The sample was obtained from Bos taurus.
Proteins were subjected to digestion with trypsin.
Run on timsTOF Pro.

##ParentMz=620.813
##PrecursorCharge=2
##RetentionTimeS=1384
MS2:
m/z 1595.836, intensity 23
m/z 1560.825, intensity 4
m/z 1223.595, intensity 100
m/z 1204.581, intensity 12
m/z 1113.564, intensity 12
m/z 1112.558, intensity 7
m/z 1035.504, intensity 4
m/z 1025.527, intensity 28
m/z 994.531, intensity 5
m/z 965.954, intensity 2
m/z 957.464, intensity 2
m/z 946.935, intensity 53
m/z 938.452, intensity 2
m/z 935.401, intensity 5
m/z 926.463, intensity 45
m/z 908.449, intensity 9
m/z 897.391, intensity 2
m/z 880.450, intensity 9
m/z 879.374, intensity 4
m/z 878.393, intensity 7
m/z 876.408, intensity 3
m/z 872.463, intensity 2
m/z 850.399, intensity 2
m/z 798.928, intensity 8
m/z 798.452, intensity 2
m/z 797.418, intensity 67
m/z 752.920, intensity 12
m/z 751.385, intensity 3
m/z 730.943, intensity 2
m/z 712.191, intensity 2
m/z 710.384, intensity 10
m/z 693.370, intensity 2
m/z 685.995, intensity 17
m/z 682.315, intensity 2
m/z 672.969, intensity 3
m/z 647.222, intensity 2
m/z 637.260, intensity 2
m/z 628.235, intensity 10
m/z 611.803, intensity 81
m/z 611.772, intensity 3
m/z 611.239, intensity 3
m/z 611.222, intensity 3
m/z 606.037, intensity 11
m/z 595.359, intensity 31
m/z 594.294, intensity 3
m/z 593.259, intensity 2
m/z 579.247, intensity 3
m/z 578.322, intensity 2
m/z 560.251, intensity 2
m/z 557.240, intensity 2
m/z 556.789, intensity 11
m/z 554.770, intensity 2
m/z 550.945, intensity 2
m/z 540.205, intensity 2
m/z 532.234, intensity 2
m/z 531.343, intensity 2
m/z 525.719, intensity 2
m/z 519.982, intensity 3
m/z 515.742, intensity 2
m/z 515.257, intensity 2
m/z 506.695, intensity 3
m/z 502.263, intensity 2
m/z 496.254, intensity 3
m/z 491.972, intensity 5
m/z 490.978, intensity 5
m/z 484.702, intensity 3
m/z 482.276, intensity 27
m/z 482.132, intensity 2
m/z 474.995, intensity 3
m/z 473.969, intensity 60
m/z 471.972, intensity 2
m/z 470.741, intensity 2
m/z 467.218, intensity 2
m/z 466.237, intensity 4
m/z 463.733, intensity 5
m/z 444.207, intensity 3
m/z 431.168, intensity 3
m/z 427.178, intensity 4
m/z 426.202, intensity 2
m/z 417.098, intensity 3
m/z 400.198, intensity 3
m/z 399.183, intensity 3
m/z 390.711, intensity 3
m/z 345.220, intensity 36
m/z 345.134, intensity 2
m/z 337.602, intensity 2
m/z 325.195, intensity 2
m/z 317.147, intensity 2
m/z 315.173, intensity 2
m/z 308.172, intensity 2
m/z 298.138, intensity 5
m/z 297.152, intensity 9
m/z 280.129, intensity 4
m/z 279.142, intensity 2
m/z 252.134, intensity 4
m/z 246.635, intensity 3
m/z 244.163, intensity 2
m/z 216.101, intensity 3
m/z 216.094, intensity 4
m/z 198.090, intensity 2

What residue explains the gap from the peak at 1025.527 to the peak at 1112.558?
Observed 87.031, residue mass 87.032, matched to serine (S).

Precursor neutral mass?
M = (m/z − 1.00728) × 2 = 1239.611 Da.

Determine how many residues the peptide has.
Its length is 11 residues.

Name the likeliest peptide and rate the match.
QSVESDIHGLR
Confidence: high, 99%

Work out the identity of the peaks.
- prec-H2O 2+, 611.803
- y7, 797.418
- y8, 926.463
- y3, 345.220
- y5, 595.359
- y9, 1025.527
- y4, 482.276
- y10 2+, 556.789
- y6, 710.384
- y8-H2O, 908.449
- b3-H2O, 297.152
- y10, 1112.558
- b8-H2O, 878.393
- b9-H2O, 935.401
- b3-NH3, 298.138
- y8 2+, 463.733
- b4-NH3, 427.178
- b8-NH3, 879.374
- b2, 216.101
- b4, 444.207
- b2-H2O, 198.090
- b4-H2O, 426.202
- y6-NH3, 693.370

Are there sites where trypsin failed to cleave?
None.

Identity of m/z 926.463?
For m/z 926.463, the assignment is y8: the last 8 residues (ESDIHGLR), charge 1+.

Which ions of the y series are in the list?
y3, y4, y5, y6, y7, y8, y9 and y10.

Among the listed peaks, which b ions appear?
b2 and b4.